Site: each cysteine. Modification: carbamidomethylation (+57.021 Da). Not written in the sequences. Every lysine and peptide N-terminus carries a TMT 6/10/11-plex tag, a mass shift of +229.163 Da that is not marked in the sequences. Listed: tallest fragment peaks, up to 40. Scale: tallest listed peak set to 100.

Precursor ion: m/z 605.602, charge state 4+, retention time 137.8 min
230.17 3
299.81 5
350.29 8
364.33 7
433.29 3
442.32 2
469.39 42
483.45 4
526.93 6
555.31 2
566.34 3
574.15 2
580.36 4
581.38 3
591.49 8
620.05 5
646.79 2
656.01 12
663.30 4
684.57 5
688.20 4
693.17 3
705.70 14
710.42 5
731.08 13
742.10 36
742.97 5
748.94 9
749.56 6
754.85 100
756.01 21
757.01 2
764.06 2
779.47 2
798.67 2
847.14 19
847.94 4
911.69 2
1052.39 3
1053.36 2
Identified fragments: [(433.29, "y2 +GK"), (469.39, "y4²⁺ +KF"), (591.49, "y6²⁺ +ED"), (656.01, "y7²⁺ +E"), (705.70, "y8²⁺ +V"), (847.14, "y10²⁺ +PW"), (442.32, "b2 +IV"), (299.81, "b3²⁺ +R"), (364.33, "b4²⁺ +E"), (555.31, "b7²⁺ +PWV"), (620.05, "b8²⁺ +E"), (684.57, "b9²⁺ +E"), (742.10, "b10²⁺ +D"), (710.42, "b4-NH3")]
Top candidate: IVREPWVEEDKFGK
How sure: almost certain, 99%
Elemental formula: C104[13C]12H182N23[15N]3O29
Calculated mass: 2418.3880 Da
Explained intensity: 43%
Bonds covered: 9 of 13
From protein: 4-hydroxyphenylpyruvate dioxygenase (Hpd, P32755)
Protein positions: 117-130
Neutral mass: 2418.379 Da
Order not fixed by the main ion series: I1-V2, P5-W6, K11-F12, G13-K14

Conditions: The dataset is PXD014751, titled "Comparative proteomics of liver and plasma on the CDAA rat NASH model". Species sampled: Rattus norvegicus. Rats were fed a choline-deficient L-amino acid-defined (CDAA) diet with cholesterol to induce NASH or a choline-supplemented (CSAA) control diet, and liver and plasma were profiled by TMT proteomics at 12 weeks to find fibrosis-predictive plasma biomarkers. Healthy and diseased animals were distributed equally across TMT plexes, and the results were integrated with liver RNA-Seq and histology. Enzyme used for proteolysis: trypsin. Spectra from Orbitrap Fusion Lumos, fragmentation method CID. Fragment tolerance: 0.5 m/z.